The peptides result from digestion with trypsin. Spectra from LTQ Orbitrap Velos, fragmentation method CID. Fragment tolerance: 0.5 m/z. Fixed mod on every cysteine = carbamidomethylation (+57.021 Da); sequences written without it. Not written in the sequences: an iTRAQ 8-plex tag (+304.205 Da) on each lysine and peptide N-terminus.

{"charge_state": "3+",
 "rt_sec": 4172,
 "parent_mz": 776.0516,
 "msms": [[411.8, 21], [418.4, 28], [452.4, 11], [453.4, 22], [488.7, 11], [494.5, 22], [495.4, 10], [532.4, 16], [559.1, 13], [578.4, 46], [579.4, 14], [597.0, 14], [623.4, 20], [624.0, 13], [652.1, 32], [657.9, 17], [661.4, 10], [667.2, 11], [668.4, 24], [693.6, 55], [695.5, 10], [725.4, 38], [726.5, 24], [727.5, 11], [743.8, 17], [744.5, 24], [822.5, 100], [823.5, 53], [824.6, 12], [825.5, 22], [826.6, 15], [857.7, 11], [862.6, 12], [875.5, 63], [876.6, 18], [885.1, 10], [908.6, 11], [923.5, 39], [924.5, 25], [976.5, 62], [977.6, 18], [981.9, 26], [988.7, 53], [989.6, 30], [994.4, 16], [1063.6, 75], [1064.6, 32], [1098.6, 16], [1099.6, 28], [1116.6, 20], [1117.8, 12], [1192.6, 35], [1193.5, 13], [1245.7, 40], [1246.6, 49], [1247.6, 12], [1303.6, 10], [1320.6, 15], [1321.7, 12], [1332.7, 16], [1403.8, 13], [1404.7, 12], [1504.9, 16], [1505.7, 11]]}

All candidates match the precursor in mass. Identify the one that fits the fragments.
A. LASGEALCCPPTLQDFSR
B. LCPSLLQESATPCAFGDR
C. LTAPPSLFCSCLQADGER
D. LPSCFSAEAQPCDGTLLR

Selected: B, LCPSLLQESATPCAFGDR.

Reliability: 0.99
Ion assignments: 725.4 y6, 822.5 y7, 411.8 y7^2, 923.5 y8, 994.4 y9, 418.4 b1, 578.4 b2, 875.5 b5, 988.7 b6, 1116.6 b7, 1245.7 b8, 1332.7 b9, 667.2 b9^2, 1403.8 b10, 1504.9 b11, 532.4 y10-H2O^2, 1098.6 b7-H2O, 657.9 b9-H2O^2, 693.6 b10-H2O^2, 579.4 b2+i, 823.5 y7+i, 876.6 b5+i, 924.5 y8+i, 989.6 b6+i, 1117.8 b7+i, 1404.7 b10+i, 1505.7 b11+i